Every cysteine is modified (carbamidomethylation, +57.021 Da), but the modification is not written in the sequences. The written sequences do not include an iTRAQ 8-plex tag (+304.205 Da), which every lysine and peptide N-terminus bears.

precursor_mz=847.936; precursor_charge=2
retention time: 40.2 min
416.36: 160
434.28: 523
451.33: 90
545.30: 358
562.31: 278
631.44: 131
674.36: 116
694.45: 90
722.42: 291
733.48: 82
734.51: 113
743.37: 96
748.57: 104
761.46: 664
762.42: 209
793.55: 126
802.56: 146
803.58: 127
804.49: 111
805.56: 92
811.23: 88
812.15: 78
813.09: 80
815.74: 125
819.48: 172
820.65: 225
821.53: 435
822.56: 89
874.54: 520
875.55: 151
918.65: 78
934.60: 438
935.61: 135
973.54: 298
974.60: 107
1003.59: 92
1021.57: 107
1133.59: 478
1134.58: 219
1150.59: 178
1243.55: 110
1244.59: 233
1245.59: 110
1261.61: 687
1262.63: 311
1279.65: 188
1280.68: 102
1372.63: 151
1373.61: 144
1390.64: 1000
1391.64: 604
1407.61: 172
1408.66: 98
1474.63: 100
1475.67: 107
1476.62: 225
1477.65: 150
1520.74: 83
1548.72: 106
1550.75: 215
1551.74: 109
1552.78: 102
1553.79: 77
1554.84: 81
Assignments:
* 416.36 = y3 +QIR
* 545.30 = y4 +E
* 674.36 = y5 +E
* 761.46 = y6 +S
* 874.54 = y7 +L
* 973.54 = y8 +V
* 1133.59 = y9 +C
* 1261.61 = y10 +Q
* 631.44 = y10++
* 434.28 = b1 +E
* 562.31 = b2 +Q
* 722.42 = b3 +C
* 821.53 = b4 +V
* 934.60 = b5 +L
* 1021.57 = b6 +S
* 1150.59 = b7 +E
* 1279.65 = b8 +E
* 1407.61 = b9 +Q
* 1520.74 = b10 +I
* 743.37 = y6-H2O
* 1244.59 = y10-NH3
* 1003.59 = b6-H2O
* 1390.64 = b9-NH3
* 694.45 = a3
* 762.42 = y6 M+1
* 822.56 = b4 M+1
* 875.55 = y7 M+1
* 935.61 = b5 M+1
* 974.60 = y8 M+1
* 1134.58 = y9 M+1
* 1245.59 = y10-NH3 M+1
* 1262.63 = y10 M+1
* 1280.68 = b8 M+1
* 1391.64 = b9-NH3 M+1
* 1408.66 = b9 M+1
Proposed peptides:
1. EQCVLSEEQIR [99%]
Mods: only the fixed ones | Chemical formula: C63[13C]7H119N20[15N]O25S | Share of listed intensity explained: 74% | Bonds covered: 10 of 10 | Precursor neutral mass: 1693.857 Da | Stretches of unproven order: none

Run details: The sample was prepared from Rattus rattus. Experimental condition: material: INS-1E insulinoma cells; strain: INS-1E. Protein digestion was performed with trypsin. Note that the data were acquired on LTQ Orbitrap Velos with CID fragmentation. Low-resolution MS/MS; allow 0.5 m/z on fragment masses.